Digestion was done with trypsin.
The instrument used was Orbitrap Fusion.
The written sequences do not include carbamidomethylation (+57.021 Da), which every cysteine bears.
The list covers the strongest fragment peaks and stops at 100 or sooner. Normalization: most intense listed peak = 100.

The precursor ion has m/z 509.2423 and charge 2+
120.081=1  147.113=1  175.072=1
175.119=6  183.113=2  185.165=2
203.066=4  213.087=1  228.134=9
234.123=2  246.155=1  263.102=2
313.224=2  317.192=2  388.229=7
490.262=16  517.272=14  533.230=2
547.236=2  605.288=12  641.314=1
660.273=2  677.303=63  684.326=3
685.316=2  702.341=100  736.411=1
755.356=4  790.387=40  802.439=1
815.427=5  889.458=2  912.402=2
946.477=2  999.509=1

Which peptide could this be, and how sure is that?
SDIPDSLDR
Match probability: 0.90

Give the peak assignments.
a2 (175.072), y1 (175.119), b2 (203.066), internal PD (213.087), y4 (490.262), y5 (605.288), y6-H2O (684.326), y6-NH3 (685.316), y6 (702.341), y7 (815.427)